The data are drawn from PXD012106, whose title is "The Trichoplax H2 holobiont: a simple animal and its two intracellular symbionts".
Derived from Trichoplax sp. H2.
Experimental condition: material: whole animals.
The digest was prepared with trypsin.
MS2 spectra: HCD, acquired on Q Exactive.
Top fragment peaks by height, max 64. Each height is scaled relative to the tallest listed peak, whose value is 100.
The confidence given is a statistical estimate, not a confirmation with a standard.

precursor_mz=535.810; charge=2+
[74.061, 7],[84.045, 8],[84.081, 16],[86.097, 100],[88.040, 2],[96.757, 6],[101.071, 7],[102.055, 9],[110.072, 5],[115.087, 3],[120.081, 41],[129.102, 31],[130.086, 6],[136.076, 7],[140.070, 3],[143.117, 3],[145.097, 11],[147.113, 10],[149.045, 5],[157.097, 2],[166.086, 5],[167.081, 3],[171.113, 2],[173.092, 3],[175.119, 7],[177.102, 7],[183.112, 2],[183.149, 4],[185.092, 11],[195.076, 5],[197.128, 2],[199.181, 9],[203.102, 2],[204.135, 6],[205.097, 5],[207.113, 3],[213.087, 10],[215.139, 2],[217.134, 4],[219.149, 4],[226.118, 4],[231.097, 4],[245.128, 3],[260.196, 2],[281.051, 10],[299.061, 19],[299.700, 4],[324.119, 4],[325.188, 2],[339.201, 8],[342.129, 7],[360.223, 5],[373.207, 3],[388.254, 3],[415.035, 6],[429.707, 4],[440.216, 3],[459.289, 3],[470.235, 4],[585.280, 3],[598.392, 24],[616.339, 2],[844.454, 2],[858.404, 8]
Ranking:
1. ETEIPLQLK: 98%
Chemical formula: C48H83N11O16
Monoisotopic mass: 1069.6019 Da
Matched intensity: 50%
Protein: Cytochrome P450 (TRIADDRAFT_56209, B3RXH3)
Residues: 476-484
Measured neutral mass: 1069.605 Da
Order taken from the database: E1-T2, E3-I4, P5-L6
Ion assignments:
74.061 → Imm-T
84.045 → Imm-E-H2O
84.081 → Imm-K-NH3
86.097 → Imm-L/I
101.071 → Imm-Q
102.055 → a1
129.102 → y1-H2O
130.086 → y1-NH3
147.113 → y1
203.102 → a2
213.087 → b2-H2O
231.097 → b2
260.196 → y2
299.700 → y5^2
339.201 → int. PLQ
342.129 → b3-H2O
388.254 → y3
598.392 → y5